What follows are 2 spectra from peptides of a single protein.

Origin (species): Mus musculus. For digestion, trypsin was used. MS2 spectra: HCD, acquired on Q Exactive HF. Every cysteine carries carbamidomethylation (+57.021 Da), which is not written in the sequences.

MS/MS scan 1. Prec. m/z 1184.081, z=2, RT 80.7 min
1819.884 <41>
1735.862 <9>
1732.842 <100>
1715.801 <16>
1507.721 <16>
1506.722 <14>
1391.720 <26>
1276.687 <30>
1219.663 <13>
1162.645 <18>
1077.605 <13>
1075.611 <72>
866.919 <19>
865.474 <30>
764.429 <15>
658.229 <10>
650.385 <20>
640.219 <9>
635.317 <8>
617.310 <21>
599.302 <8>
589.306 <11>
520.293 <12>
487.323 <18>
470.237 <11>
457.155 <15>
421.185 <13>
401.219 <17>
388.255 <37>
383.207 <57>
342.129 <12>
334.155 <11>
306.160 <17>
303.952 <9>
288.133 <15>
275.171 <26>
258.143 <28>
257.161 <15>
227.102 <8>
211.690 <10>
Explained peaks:
  275.171 y2
  388.255 y3
  487.323 y4
  650.385 y5
  764.429 y6
  865.474 y7
  1075.611 y9
  1162.645 y10
  1219.663 y11
  1276.687 y12
  1391.720 y13
  1732.842 y16
  866.919 y16++
  1819.884 y17
  401.219 b3
  635.317 b5
  257.161 y2-H2O
  258.143 y2-NH3
  1715.801 y16-NH3
  383.207 b3-H2O
  617.310 b5-H2O
  227.102 internal PE
  288.133 internal TW
  306.160 internal WF-CO
  334.155 internal WF
  342.129 internal PED
  421.185 internal WFS
  457.155 internal PEDD
Peptide candidates:
  LTWFSPEDDGGSPITNYVIQK - very strong, 99%

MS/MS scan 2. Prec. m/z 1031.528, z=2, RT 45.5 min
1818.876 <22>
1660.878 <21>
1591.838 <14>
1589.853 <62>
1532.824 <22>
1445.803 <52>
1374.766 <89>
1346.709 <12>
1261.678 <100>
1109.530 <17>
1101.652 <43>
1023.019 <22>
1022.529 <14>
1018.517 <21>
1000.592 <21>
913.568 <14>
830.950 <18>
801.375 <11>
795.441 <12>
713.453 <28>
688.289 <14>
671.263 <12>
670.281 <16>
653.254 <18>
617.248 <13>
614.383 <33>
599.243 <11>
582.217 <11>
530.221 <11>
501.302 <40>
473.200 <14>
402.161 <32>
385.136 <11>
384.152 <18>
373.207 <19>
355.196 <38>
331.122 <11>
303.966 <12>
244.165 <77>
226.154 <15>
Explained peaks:
  244.165 y2
  373.207 y3
  501.302 y4
  614.383 y5
  713.453 y6
  913.568 y8
  1000.592 y9
  1101.652 y10
  1261.678 y11
  1374.766 y12
  1445.803 y13
  1532.824 y14
  1589.853 y15
  795.441 y15++
  1660.878 y16
  830.950 y16++
  402.161 b4
  473.200 b5
  530.221 b6
  617.248 b7
  688.289 b8
  801.375 b9
  1818.876 b18
  226.154 y2-H2O
  355.196 y3-H2O
  384.152 b4-H2O
  385.136 b4-NH3
  599.243 b7-H2O
  670.281 b8-H2O
  671.263 b8-NH3
  1022.529 p-H2O++
  1023.019 p-NH3++
  331.122 internal TND
Peptide candidates:
  ATNDAGSALCTSSIVIKEPK - very strong, 99%

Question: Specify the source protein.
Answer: Titin (Ttn, A2ASS6).